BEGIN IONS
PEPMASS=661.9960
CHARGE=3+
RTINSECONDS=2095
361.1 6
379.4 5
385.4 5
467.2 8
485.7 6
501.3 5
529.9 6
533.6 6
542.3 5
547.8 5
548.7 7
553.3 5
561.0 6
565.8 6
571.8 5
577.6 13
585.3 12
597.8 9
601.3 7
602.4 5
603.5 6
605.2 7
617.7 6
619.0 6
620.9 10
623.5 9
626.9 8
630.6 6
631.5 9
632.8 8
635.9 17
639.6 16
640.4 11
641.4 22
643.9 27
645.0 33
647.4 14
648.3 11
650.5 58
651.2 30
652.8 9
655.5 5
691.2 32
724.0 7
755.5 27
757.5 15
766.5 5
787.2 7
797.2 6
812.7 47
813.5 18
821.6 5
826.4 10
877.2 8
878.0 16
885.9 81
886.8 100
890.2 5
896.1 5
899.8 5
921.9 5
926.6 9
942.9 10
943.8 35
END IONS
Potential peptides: {"VNFNEAGVFESIESEGKK": "firm, 99%"}
Mods: none
Molecular formula: C87H134N22O31
Share of listed intensity explained: 26%
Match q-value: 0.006
Organism: Trypanosoma brucei
Measured neutral mass: 1982.966 Da
Order not fixed by the main ion series: F9-S11, I12-K18
Peak labels: 361.1 is b3; 577.6 is y10²⁺; 597.8 is b11²⁺; 626.9 is y11²⁺; 655.5 is y12²⁺; 691.2 is y13²⁺; 755.5 is y14²⁺; 812.7 is y15²⁺; 885.9 is y16²⁺; 942.9 is y17²⁺

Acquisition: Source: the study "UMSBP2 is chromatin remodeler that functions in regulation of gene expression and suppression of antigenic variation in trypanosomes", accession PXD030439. Source species: Trypanosoma brucei. The protease used was trypsin. MS/MS on LTQ Orbitrap, fragmentation by CID. MS2 resolution: low (0.5 m/z tolerance).